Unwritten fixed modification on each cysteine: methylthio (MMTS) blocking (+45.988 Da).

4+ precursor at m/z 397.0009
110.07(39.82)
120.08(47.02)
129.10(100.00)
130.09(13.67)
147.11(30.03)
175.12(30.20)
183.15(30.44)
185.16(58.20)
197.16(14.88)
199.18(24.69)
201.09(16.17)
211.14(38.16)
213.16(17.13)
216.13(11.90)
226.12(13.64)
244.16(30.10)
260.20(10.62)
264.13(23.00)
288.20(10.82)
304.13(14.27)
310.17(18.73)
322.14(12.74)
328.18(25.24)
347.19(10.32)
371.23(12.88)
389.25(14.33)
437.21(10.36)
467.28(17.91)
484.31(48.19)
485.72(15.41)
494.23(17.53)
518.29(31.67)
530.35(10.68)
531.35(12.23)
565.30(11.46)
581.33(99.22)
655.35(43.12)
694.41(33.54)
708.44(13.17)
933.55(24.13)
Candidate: ISKPIIPQHILTPK
Confidence in the match: probable, 90%
Formula: C75H129N19O18
Monoisotopic mass: 1583.9763 Da
Error: -1.1 ppm
Share of listed intensity explained: 25%
Bonds covered: 4 of 13
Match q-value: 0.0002
Organism: Saccharomyces cerevisiae
Precursor neutral mass: 1583.974 Da
Residues the ladder does not order: I1-I6, P7-Q8, H9-T12
Matched peaks:
ion	m/z
immonium H	110.07
y1-H2O	129.10
y1-NH3	130.09
y1	147.11
y2	244.16
y8++	467.28
y6	708.44
y8	933.55
Probable co-eluting peptide: KLELINSMHETIR/4 at m/z 396.72, with y1 175.12, y2 288.20, b3 371.23, y3 389.25, b4 484.31, y4 518.29, y5 655.35

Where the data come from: This one is from Saccharomyces cerevisiae. The study tests an affinity resin built from a high-affinity ubiquitin-binding domain (OtUBD) for enriching ubiquitylated proteins from budding yeast lysates. One experiment compares OtUBD resin with a control resin under native and denaturing lysis. A second compares OtUBD-enriched ubiquitylomes of wild-type yeast with E3 ligase deletion strains (bre1Δ, pib1Δ) by label-free quantitation. Proteins were cut into peptides with trypsin. Mass spectrometer: Q Exactive.